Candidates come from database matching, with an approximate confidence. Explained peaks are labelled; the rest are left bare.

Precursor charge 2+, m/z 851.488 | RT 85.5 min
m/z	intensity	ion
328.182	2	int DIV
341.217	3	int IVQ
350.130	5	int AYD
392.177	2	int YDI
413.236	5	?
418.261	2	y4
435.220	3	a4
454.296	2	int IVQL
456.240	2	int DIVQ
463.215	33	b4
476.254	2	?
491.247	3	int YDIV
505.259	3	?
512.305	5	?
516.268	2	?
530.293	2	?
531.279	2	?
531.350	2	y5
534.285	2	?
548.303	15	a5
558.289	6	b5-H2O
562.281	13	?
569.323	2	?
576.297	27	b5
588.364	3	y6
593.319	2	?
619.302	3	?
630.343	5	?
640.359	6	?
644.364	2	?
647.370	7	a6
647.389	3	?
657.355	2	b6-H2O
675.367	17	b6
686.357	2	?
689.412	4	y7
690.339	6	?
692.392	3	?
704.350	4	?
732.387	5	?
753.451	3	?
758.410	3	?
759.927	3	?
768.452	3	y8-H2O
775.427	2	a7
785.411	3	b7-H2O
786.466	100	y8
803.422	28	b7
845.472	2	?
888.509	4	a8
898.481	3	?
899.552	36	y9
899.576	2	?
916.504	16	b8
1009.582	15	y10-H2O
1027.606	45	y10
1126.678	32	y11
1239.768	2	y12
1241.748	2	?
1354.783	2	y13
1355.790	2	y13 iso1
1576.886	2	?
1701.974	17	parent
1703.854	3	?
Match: LAYDIVQLPTGLTGIK
Assignment confidence: confident, 99%
Mods: none
Backbone bonds with an ion: 10 of 15
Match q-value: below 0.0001
Species: Bos taurus
Measured neutral mass: 1700.961 Da
Residues the ladder does not order: L1-Y3, T13-K16

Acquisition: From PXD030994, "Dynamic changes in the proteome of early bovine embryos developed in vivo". The biological material was derived from Bos taurus. The digest was prepared with trypsin. MS/MS acquired on timsTOF Pro.